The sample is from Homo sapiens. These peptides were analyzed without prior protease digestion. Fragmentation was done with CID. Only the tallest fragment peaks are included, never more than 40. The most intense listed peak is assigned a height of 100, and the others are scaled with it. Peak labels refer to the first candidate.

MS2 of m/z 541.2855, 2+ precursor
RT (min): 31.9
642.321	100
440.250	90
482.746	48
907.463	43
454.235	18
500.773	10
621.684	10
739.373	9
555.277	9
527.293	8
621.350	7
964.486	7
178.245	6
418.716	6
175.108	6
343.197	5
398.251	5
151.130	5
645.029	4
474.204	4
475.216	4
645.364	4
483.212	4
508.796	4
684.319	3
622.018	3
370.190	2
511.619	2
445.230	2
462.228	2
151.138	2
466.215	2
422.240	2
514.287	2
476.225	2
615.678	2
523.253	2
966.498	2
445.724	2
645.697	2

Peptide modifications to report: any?
Negative.

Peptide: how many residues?
10 residues in total.

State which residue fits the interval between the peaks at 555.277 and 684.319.
That is a gap of 129.042, so it matches glutamate (E) (residue mass 129.043).

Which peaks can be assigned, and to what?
[(642.321, "b5"), (440.250, "y5"), (482.746, "b9++"), (907.463, "b8"), (454.235, "b8++"), (739.373, "b6"), (555.277, "y6"), (527.293, "b4"), (964.486, "b9"), (418.716, "b7++"), (175.108, "y2"), (343.197, "y4"), (398.251, "b3"), (684.319, "y7"), (370.190, "b6++"), (445.230, "b8-H2O++"), (445.724, "b8-NH3++")]

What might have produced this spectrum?
RLQEDPPAGV 0.99

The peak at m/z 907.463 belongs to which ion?
m/z 907.463 is labelled b8, which refers to the first 8 residues (RLQEDPPA), charge 1+.